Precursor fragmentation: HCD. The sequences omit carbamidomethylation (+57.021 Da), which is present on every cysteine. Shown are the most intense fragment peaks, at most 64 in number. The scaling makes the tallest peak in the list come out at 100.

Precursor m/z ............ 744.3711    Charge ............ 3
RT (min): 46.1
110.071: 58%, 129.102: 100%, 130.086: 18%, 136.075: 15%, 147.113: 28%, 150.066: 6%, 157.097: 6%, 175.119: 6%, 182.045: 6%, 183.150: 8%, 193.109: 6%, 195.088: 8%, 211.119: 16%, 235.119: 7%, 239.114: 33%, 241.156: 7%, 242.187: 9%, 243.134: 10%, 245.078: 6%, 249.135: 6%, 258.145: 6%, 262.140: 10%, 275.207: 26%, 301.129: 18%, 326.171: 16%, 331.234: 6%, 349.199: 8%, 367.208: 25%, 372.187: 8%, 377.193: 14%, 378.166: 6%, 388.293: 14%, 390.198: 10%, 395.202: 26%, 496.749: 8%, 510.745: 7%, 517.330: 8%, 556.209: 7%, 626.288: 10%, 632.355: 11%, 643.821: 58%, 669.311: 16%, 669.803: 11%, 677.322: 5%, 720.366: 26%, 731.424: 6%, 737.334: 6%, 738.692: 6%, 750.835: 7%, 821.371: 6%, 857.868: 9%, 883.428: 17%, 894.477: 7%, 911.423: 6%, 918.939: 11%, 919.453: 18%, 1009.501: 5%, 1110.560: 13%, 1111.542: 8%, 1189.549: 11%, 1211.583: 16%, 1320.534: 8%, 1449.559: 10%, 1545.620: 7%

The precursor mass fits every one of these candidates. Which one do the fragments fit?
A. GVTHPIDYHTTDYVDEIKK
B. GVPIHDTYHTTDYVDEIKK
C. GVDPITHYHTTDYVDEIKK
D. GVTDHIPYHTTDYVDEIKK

Answer: A
b and y ion matches: 18 for A, 15 for B, 15 for C and 16 for D.

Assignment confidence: near certain
Annotated peaks: {"y1": 147.113, "y2": 275.207, "y3": 388.293, "y4": 517.330, "y5": 632.355, "y6": 731.424, "y7": 894.477, "y8": 1009.501, "y9": 1110.560, "y15^2+": 918.939, "b2": 157.097, "b3": 258.145, "b4": 395.202, "b7": 720.366, "b8": 883.428, "b9^2+": 510.745, "b12^2+": 669.311, "b13^2+": 750.835, "y1-NH3": 130.086, "y8-NH3^2+": 496.749, "b4-H2O": 377.193, "a2": 129.102, "a4": 367.208, "parent-NH3^3+": 738.692, "int(TH-CO)": 211.119, "int(HP)": 235.119, "int(TH)": 239.114, "int(IK)": 242.187, "int(EI)": 243.134, "int(DE)": 245.078, "int(YH)": 301.129, "int(PID)": 326.171, "int(DYV)": 378.166, "int(PIDYH)": 626.288, "imm. H": 110.071, "imm. Y": 136.075}